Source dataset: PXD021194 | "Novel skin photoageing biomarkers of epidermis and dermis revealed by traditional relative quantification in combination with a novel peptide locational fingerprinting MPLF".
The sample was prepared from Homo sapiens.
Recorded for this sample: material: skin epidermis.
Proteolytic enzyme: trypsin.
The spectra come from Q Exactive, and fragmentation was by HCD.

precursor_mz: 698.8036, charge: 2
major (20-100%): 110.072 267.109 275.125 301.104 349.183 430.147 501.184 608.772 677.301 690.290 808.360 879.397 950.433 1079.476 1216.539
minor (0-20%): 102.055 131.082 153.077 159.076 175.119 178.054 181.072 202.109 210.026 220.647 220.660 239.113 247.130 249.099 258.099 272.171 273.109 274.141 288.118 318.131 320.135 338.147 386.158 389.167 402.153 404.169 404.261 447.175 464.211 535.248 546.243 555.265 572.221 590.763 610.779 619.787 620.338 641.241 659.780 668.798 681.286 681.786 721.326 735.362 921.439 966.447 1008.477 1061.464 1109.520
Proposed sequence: [+43.0058]-HHEAASWADSSR
Assignment confidence: 85%
Calculated mass: 1395.5916 Da
Bonds covered: 10 of 11
Protein match: Filaggrin (FLG, P20930)
Location: 1237-1248
Organism: Homo sapiens
Neutral mass: 1395.593 Da
Peak labels: 175.119 y1 | 349.183 y3 | 464.211 y4 | 535.248 y5 | 721.326 y6 | 808.360 y7 | 879.397 y8 | 950.433 y9 | 1079.476 y10 | 1216.539 y11 | 608.772 y11^2+ | 181.072 b1 | 318.131 b2 | 447.175 b3 | 1061.464 y10-18 | 153.077 a1 | 690.290 prec-17^2+ | 131.082 AS-28 internal | 159.076 AS internal | 239.113 HE-28 internal | 249.099 HE-18 internal | 267.109 HE internal | 320.135 HEA-18 internal | 338.147 HEA internal | 102.055 immonium E | 110.072 immonium H